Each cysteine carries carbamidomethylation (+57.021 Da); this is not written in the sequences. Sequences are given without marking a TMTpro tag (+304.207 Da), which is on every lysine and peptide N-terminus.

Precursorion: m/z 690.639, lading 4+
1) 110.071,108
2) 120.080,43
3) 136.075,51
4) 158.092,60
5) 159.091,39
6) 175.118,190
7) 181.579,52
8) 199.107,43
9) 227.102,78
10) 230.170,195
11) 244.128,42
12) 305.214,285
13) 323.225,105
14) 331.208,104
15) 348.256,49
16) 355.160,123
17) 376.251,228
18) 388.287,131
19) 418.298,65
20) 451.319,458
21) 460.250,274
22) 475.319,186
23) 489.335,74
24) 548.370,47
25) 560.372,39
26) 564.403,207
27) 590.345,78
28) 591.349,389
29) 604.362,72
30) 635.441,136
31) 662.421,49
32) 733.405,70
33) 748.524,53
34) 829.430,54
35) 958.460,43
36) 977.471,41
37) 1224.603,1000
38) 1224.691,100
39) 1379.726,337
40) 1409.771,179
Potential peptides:
* AVEEEDKM[Oxidation]TPEQLAIK - near certain, 99%
Chemical formula: C102[13C]21H206N22[15N]6O39S; Theoretical neutral mass: 2758.5244 Da; Share of listed intensity explained: 36%; Bonds covered: 11 of 15; From protein: 26S proteasome non-ATPase regulatory subunit 14 (Psmd14, O35593); Protein positions: 258-273; Measured neutral mass: 2758.527 Da; Order not shown by the fragments: E5-D6, M8-T9, P10-Q12
Annotated peaks: y1 (451.319), y2 (564.403), y3 (635.441), y4 (748.524), b1 (376.251), b2 (475.319), b3 (604.362), b4 (733.405), b6 (977.471), b7 (1409.771), b9^2+ (829.430), a1 (348.256), internal-PEQ (355.160), intact tag (305.214)

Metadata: Species of origin: Mus musculus. Sample conditions: material: chondrocytes; extract: total protein (unenriched); fraction: 09. Digest: trypsin. Instrument: Orbitrap Fusion Lumos.